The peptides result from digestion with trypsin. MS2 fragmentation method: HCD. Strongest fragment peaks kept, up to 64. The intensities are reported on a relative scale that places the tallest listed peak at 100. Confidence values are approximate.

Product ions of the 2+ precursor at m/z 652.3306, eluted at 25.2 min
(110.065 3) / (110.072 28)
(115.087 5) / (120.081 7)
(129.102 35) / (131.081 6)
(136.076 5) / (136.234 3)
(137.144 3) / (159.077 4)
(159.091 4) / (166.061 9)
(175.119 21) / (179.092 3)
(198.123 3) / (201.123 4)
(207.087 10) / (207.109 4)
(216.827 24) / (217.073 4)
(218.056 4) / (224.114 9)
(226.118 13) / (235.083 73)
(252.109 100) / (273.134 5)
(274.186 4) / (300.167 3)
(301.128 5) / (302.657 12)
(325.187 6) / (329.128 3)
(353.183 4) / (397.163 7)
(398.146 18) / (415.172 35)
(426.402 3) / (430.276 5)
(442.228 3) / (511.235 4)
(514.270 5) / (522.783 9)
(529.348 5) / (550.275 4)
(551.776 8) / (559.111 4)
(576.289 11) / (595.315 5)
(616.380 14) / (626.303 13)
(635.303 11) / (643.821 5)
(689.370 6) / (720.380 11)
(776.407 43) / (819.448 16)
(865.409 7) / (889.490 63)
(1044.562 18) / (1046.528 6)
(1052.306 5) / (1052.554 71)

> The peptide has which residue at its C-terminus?
Arginine [R].

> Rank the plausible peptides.
NHYIC(cam)SVLAAR
Chance of being right: 0.99

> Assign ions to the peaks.
Imm-H at 110.07, Imm-Y at 136.08, y(1)+ at 175.12, a(2)+ at 224.11, b(2)-NH3+ at 235.08, b(2)+ at 252.11, int(HY-CO) at 273.13, y(3)-NH3+ at 300.17, int(HY) at 301.13, b(3)-H2O+ at 397.16, b(3)-NH3+ at 398.15, b(3)+ at 415.17, y(4)+ at 430.28, b(4)-NH3+ at 511.24, y(5)+ at 529.35, y(10)++ at 595.32, y(6)+ at 616.38, precursor-NH3++ at 643.82, y(7)+ at 776.41, y(8)+ at 889.49, y(9)+ at 1052.55
Probably co-isolated: MKPQVGINGFGR/2 at m/z 652.35, with y(5)+ at 550.28, y(7)+ at 720.38, y(8)+ at 819.45, y(10)+ at 1044.56